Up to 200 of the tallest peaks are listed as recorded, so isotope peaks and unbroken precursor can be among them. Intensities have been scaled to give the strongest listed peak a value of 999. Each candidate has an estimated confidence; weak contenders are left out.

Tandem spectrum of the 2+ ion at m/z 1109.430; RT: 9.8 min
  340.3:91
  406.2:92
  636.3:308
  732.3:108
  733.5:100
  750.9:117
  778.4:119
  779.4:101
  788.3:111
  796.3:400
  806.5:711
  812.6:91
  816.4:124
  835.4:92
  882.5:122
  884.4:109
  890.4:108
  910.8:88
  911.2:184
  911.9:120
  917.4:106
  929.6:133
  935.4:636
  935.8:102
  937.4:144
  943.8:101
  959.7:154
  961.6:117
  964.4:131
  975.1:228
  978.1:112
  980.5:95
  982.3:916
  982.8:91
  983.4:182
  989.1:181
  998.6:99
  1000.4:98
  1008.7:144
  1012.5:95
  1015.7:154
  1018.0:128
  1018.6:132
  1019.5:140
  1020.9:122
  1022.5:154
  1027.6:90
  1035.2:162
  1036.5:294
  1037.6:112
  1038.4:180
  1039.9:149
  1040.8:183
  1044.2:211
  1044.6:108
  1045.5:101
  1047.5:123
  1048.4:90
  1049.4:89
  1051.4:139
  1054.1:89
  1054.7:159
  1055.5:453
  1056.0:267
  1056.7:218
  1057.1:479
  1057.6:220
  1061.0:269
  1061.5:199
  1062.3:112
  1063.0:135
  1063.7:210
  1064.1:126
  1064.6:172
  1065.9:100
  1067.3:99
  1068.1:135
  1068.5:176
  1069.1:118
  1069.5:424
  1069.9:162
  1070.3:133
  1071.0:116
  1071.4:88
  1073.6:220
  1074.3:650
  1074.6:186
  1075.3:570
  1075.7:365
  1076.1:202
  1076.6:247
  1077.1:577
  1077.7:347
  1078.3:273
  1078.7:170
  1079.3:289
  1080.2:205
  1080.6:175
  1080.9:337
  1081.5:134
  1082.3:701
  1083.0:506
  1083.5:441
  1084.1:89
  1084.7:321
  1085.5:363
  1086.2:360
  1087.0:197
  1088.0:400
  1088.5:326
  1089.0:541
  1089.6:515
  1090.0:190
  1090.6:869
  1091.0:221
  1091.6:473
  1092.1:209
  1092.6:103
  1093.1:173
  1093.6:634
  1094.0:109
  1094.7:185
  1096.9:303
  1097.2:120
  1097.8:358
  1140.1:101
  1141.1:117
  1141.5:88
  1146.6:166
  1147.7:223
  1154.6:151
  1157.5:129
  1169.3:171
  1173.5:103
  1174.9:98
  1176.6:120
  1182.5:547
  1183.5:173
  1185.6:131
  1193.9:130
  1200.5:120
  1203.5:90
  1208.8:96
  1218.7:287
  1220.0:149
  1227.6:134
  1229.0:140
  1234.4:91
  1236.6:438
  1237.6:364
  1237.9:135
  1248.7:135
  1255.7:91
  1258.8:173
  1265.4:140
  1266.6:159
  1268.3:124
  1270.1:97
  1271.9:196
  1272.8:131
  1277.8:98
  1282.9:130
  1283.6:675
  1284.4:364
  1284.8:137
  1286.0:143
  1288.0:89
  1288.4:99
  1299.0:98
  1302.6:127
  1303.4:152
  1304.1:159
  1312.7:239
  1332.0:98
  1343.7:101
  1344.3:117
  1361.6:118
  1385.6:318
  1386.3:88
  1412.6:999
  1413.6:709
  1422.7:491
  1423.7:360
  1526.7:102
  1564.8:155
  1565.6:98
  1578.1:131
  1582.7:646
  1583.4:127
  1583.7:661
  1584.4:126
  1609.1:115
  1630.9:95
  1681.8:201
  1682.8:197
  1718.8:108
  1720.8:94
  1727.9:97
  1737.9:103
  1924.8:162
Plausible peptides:
* DYEEVGIETAEGEGEEEDM[Oxidation]A (0.70)
* DYEEVGIETAEGEGEEEGM[Oxidation]E (0.20)
The fragments do not clearly separate these candidates.
Ions assigned under the best match: [(796.3, "y7"), (982.3, "y9 +GE"), (1182.5, "y11 +AE"), (1283.6, "y12 +T"), (1412.6, "y13 +E"), (1582.7, "y15 +GI"), (1681.8, "y16 +V"), (636.3, "b5"), (806.5, "b7 +GI"), (935.4, "b8 +E"), (1036.5, "b9 +T"), (1236.6, "b11 +AE"), (1422.7, "b13 +GE"), (1737.9, "b16 +GEE"), (964.4, "y9-H2O"), (917.4, "b8-H2O"), (1018.6, "b9-H2O"), (1089.6, "b10-H2O"), (1037.6, "b9 M+1"), (1183.5, "y11 M+1"), (1237.6, "b11 M+1"), (1413.6, "y13 M+1"), (1423.7, "b13 M+1"), (1682.8, "y16 M+1")]

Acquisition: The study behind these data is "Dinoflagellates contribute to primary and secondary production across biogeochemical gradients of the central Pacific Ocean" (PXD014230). Proteins were proteolysed with trypsin. The mass spectrometer used for acquisition was Orbitrap Fusion. Expect fragment mass errors of up to 0.5 m/z.